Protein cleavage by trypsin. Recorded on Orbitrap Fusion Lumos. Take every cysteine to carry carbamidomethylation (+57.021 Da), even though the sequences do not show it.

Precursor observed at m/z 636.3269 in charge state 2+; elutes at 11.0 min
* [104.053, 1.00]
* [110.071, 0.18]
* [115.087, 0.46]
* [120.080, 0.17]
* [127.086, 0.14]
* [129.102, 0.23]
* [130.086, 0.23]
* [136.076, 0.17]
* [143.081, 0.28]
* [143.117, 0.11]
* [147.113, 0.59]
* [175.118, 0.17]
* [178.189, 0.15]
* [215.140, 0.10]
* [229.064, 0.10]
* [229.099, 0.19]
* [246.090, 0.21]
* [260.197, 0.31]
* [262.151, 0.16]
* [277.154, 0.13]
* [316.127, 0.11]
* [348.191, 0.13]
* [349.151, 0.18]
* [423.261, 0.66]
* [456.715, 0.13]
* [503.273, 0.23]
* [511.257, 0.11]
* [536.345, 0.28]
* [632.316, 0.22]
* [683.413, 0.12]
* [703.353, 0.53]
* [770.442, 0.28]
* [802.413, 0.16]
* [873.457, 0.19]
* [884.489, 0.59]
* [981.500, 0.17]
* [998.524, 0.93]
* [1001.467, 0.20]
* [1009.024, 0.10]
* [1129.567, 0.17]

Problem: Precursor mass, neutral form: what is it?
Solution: 1270.639 Da [(m/z − 1.00728) × 2].

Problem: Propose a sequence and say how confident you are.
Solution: AAMNNSFIYIK [99%]

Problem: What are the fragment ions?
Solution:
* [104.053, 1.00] Imm-M
* [110.071, 0.18] ?
* [115.087, 0.46] a2+
* [120.080, 0.17] Imm-F
* [127.086, 0.14] ?
* [129.102, 0.23] y1-H2O+
* [130.086, 0.23] y1-NH3+
* [136.076, 0.17] Imm-Y
* [143.081, 0.28] b2+
* [143.117, 0.11] ?
* [147.113, 0.59] y1+
* [175.118, 0.17] ?
* [178.189, 0.15] ?
* [215.140, 0.10] ?
* [229.064, 0.10] ?
* [229.099, 0.19] ?
* [246.090, 0.21] internal MN
* [260.197, 0.31] y2+
* [262.151, 0.16] ?
* [277.154, 0.13] internal IY
* [316.127, 0.11] internal NNS
* [348.191, 0.13] internal SFI
* [349.151, 0.18] internal NSF
* [423.261, 0.66] y3+
* [456.715, 0.13] ?
* [503.273, 0.23] ?
* [511.257, 0.11] internal SFIY
* [536.345, 0.28] y4+
* [632.316, 0.22] ?
* [683.413, 0.12] y5+
* [703.353, 0.53] ?
* [770.442, 0.28] y6+
* [802.413, 0.16] ?
* [873.457, 0.19] ?
* [884.489, 0.59] y7+
* [981.500, 0.17] y8-NH3+
* [998.524, 0.93] y8+
* [1001.467, 0.20] ?
* [1009.024, 0.10] ?
* [1129.567, 0.17] y9+

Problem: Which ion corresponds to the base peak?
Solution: Peak at m/z 104.053, assigned Imm-M: the immonium ion of methionine.